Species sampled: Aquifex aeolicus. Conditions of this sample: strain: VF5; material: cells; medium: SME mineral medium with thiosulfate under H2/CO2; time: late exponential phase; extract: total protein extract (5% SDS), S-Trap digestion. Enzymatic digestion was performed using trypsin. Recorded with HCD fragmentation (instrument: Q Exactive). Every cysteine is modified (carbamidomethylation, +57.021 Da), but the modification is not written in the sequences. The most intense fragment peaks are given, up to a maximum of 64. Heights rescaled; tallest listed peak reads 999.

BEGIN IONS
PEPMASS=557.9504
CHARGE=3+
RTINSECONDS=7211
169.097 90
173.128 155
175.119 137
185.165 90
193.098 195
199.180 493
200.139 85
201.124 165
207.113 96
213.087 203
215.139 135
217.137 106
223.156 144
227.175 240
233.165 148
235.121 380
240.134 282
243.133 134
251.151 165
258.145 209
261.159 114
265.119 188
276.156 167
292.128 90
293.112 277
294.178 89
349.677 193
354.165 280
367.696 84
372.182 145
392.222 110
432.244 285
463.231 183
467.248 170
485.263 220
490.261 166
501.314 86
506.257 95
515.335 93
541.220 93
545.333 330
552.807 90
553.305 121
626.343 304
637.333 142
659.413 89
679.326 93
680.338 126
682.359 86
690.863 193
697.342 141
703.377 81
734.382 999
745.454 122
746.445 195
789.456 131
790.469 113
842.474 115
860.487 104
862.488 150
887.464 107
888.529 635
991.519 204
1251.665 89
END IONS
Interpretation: GAYEFLEKPFSVER (prob. 99%)
Mods: none; Chemical formula: C78H114N18O23; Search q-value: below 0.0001; Protein: Transcriptional regulator (NtrC family) (ntrC4, O66551); Protein's organism: Aquifex aeolicus
Fragment ions: 734.382 y6; 626.343 y10^2; 991.519 y8; 690.863 y11^2; 490.261 y4; 862.488 y7; 637.333 y5; 175.119 y1; 553.305 y9^2 isotope; 292.128 b3; 552.807 y9^2; 1251.665 y10; 682.359 y11-NH3^2; 367.696 y6^2
Looks chimeric with: HPHIPDINSLLGVEK, charge 3, m/z 556.97; its peaks: 235.121 b2; 276.156 y2; 432.244 y4; 485.263 b4; 545.333 y5; 697.342 b6